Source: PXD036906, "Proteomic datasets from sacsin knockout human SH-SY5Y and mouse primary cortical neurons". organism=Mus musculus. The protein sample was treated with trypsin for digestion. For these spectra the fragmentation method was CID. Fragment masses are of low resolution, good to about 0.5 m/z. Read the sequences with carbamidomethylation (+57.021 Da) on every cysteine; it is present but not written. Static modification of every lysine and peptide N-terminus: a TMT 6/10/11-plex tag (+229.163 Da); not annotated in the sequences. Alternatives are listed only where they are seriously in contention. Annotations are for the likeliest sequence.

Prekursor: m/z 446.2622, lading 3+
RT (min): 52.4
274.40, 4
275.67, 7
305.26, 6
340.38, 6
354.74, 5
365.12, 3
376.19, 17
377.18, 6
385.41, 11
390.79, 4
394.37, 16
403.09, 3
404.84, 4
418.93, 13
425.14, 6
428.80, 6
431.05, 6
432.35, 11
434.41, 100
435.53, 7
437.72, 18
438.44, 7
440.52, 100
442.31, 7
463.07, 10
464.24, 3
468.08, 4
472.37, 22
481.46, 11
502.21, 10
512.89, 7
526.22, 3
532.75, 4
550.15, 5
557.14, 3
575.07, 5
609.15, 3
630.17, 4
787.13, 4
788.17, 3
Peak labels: 376.19 -> y1+; 463.07 -> y2+; 550.15 -> y3+; 390.79 -> y5++; 557.14 -> b3+; 394.37 -> b5++; 437.72 -> b6++; 481.46 -> b7++; 385.41 -> b5-H2O++; 472.37 -> b7-H2O++; 464.24 -> y2+ iso1
Proposed sequence: DIVTESSK, 0.95
Modifications: only the fixed ones
Molecular formula: C52[13C]8H103N11[15N]2O20
Mass error: -0.3 ppm
Explained intensity: 25%
Backbone bonds with an ion: 4 of 7
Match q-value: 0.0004
Protein match: Protein VAC14 homolog (Vac14, Q80WQ2)
Protein's organism: Mus musculus
Observed mass: 1335.765 Da
Order taken from the database: D1-V3, T4-E5